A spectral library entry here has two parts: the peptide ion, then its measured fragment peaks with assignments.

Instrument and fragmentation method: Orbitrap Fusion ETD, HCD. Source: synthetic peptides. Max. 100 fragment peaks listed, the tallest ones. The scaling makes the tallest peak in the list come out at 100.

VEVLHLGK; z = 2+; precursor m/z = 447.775
  102.05: I = 7 (immonium E)
  110.07: I = 13 (immonium H)
  120.08: I = 7
  129.10: I = 16 (y1-H2O)
  130.09: I = 6 (y1-NH3)
  136.08: I = 6
  143.12: I = 2
  147.11: I = 11 (y1)
  166.06: I = 5
  175.12: I = 5
  178.22: I = 2
  183.11: I = 8
  185.17: I = 4 (int(VL-CO))
  186.12: I = 6 (y2-H2O)
  200.14: I = 2
  201.12: I = 100 (a2)
  204.13: I = 15 (y2)
  209.14: I = 2
  213.16: I = 2 (int(VL))
  215.14: I = 3
  218.15: I = 2
  220.11: I = 3
  223.15: I = 7 (int(LH-CO))
  227.64: I = 1 (y4++)
  229.12: I = 86 (b2)
  237.13: I = 10
  251.15: I = 23 (int(LH))
  258.14: I = 1
  275.21: I = 2
  284.18: I = 2 (y5++)
  308.17: I = 2 (int(HLG))
  317.22: I = 23 (y3)
  326.18: I = 3
  328.19: I = 11 (b3)
  332.21: I = 2
  333.72: I = 7 (y6++)
  350.22: I = 33 (int(VLH))
  362.17: I = 2
  364.24: I = 10 (int(LHL))
  389.23: I = 18 (y7-H2O++)
  392.23: I = 2
  398.24: I = 11 (y7++)
  419.24: I = 2
  421.26: I = 2 (int(LHLG))
  429.76: I = 3
  432.26: I = 2
  433.26: I = 3
  435.31: I = 4
  436.26: I = 5 (y4-H2O)
  439.26: I = 2 (precursor-NH3++)
  451.26: I = 2
  454.28: I = 39 (y4)
  461.25: I = 5
  463.30: I = 16 (int(VLHL))
  479.26: I = 11 (int(EVLH))
  494.29: I = 2
  518.28: I = 2
  520.32: I = 7
  532.32: I = 2
  538.34: I = 3
  545.34: I = 8
  549.35: I = 3
  550.34: I = 3 (y5-NH3)
  550.83: I = 2
  558.31: I = 2
  564.35: I = 3
  567.36: I = 39 (y5)
  574.34: I = 3
  578.33: I = 4 (b5)
  592.34: I = 11
  624.33: I = 3
  631.36: I = 2
  648.42: I = 6
  649.37: I = 3
  650.38: I = 2
  658.43: I = 14
  666.43: I = 92 (y6)
  691.42: I = 2 (b6)
  748.43: I = 2 (b7)
  777.46: I = 12 (y7-H2O)
  795.47: I = 58 (y7)
Posterior probability: 99%

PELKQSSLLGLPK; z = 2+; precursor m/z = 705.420
  120.08: I = 1
  129.10: I = 28 (y1-H2O)
  130.09: I = 3 (y1-NH3)
  136.08: I = 3
  141.10: I = 2
  147.11: I = 9 (y1)
  147.46: I = 2
  147.47: I = 2
  169.10: I = 3
  175.12: I = 2
  178.22: I = 4
  199.11: I = 11 (a2)
  199.18: I = 1
  201.12: I = 1 (int(SL))
  204.13: I = 3
  209.13: I = 1
  226.15: I = 14 (y2-H2O)
  227.10: I = 46 (b2)
  227.13: I = 1
  227.14: I = 1 (y2-NH3)
  242.19: I = 12 (int(LK))
  244.17: I = 100 (y2)
  248.16: I = 1
  340.19: I = 24 (b3)
  357.25: I = 5 (y3)
  370.25: I = 2 (int(LKQ))
  414.27: I = 14 (y4)
  428.26: I = 1
  458.26: I = 1
  468.28: I = 10 (b4)
  485.30: I = 1
  499.29: I = 1 (int(ELKQ))
  504.30: I = 1
  513.30: I = 4
  518.30: I = 3 (b10-H2O++)
  527.29: I = 3
  527.36: I = 4 (y5)
  535.83: I = 8 (y10++)
  568.32: I = 1
  569.85: I = 3
  578.33: I = 6 (b5-H2O)
  579.32: I = 1 (b5-NH3)
  583.85: I = 3
  592.27: I = 1
  592.37: I = 25 (y11++)
  596.34: I = 8 (b5)
  621.31: I = 5
  640.44: I = 1 (y6)
  647.89: I = 4 (y12-H2O++)
  656.90: I = 8 (y12++)
  661.89: I = 1
  662.38: I = 1
  669.84: I = 4
  672.86: I = 3
  673.36: I = 4
  681.40: I = 2
  683.37: I = 5 (b6)
  687.40: I = 3
  695.86: I = 3
  696.43: I = 8
  696.90: I = 14 (precursor-NH3++)
  697.42: I = 4
  699.41: I = 3
  714.42: I = 2
  727.47: I = 5 (y7)
  770.42: I = 2 (b7)
  799.50: I = 1
  814.50: I = 22 (y8)
  818.41: I = 1
  827.50: I = 9
  883.50: I = 5 (b8)
  924.56: I = 3 (y9-H2O)
  925.54: I = 7 (y9-NH3)
  926.52: I = 3
  940.59: I = 6
  941.55: I = 1
  942.56: I = 36 (y9)
  996.57: I = 5 (b9)
  1006.45: I = 1
  1035.59: I = 3 (b10-H2O)
  1036.58: I = 1 (b10-NH3)
  1053.60: I = 12 (b10)
  1070.66: I = 20 (y10)
  1138.67: I = 5 (a11)
  1144.57: I = 2
  1145.56: I = 1
  1148.67: I = 5 (b11-H2O)
  1149.65: I = 4 (b11-NH3)
  1166.68: I = 34 (b11)
  1183.75: I = 13 (y11)
  1241.62: I = 5
  1312.80: I = 2 (y12)
Posterior probability: 99%

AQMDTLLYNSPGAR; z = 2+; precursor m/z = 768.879
  120.08: I = 4
  129.10: I = 18
  130.09: I = 4
  136.08: I = 11 (immonium Y)
  147.11: I = 15
  147.46: I = 5
  147.48: I = 5
  175.12: I = 24 (y1)
  178.22: I = 15
  183.08: I = 20 (b2-NH3)
  200.10: I = 67 (b2)
  201.12: I = 11
  203.12: I = 4
  215.14: I = 5 (int(TL))
  221.13: I = 4
  227.10: I = 5
  229.12: I = 3
  234.15: I = 5
  244.17: I = 4
  246.16: I = 13 (y2)
  251.10: I = 16
  258.15: I = 4
  268.16: I = 3
  270.15: I = 19
  288.16: I = 4
  312.16: I = 3
  330.11: I = 4 (int(MDT-H2O))
  331.15: I = 5 (b3)
  338.18: I = 5
  348.12: I = 9 (int(MDT))
  358.16: I = 4
  373.21: I = 28
  375.13: I = 4 (int(QMD))
  383.20: I = 3 (y4-NH3)
  400.23: I = 26 (y4)
  417.21: I = 3
  440.22: I = 5
  443.19: I = 3
  446.17: I = 4 (b4)
  463.26: I = 3
  487.26: I = 18 (y5)
  511.25: I = 5
  532.24: I = 3
  543.30: I = 12
  544.25: I = 3
  547.22: I = 4 (b5)
  551.81: I = 20
  554.23: I = 3
  588.34: I = 4
  601.30: I = 42 (y6)
  621.32: I = 5
  625.34: I = 11
  644.31: I = 4
  657.36: I = 4
  660.31: I = 11 (b6)
  675.87: I = 9
  716.35: I = 3
  717.40: I = 4
  719.39: I = 5
  724.37: I = 3
  736.38: I = 12
  737.37: I = 5
  746.39: I = 10
  746.89: I = 14
  750.38: I = 5
  750.90: I = 5
  751.38: I = 5
  755.38: I = 4 (b7-H2O)
  759.39: I = 15
  759.91: I = 48
  760.90: I = 10
  764.37: I = 100 (y7)
  788.46: I = 18
  864.44: I = 4
  877.45: I = 84 (y8)
  919.45: I = 12
  925.53: I = 15
  929.49: I = 10
  967.47: I = 4
  990.54: I = 38 (y9)
  1005.55: I = 4
  1026.58: I = 6
  1032.53: I = 6
  1033.52: I = 4
  1081.53: I = 6
  1085.60: I = 22
  1091.58: I = 26 (y10)
  1097.62: I = 5
  1102.60: I = 20
  1109.55: I = 4
  1142.58: I = 5
  1143.57: I = 4
  1189.61: I = 4
  1206.62: I = 35 (y11)
  1207.60: I = 17 (y11 M+1)
  1258.55: I = 5
  1320.62: I = 4 (y12-NH3)
  1334.73: I = 3
  1337.66: I = 43 (y12)
  1362.70: I = 5
Posterior probability: 99%